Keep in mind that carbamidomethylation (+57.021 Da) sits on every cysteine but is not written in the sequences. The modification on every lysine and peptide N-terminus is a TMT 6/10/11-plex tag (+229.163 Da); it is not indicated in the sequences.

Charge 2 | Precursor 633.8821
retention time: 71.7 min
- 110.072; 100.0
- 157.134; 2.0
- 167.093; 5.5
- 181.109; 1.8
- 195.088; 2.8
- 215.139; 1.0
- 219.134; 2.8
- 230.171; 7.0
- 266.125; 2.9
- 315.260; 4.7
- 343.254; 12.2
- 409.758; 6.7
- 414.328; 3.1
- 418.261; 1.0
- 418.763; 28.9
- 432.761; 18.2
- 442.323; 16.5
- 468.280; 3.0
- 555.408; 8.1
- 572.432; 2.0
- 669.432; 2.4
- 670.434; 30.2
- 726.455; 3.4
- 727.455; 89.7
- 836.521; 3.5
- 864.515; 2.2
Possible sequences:
1. LVIDGHAITV 99%
Modified residues: only the fixed ones
Calculated mass: 1265.7546 Da
Precursor mass error: -3.9 ppm
Matched intensity: 87%
Bond coverage: 8 of 9
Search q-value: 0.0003
Measured neutral mass: 1265.750 Da
Residues whose order the peaks leave open: T9-V10
Interpreted peaks: 110.072 = immonium H; 167.093 = int GH-CO; 195.088 = int GH; 215.139 = int IT; 219.134 = y2; 230.171 = intact tag; 266.125 = int GHA; 315.260 = a1; 343.254 = b1; 414.328 = a2; 432.761 = b6²⁺; 442.323 = b2; 468.280 = b7²⁺; 555.408 = b3; 670.434 = b4; 727.455 = b5; 836.521 = a6; 864.515 = b6

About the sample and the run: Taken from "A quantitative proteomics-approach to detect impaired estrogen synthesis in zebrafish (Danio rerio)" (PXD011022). The biological material was derived from Danio rerio. Sample details: material: liver; time: 21 days exposure. Proteolytic enzyme: trypsin. Spectra were acquired on Q Exactive.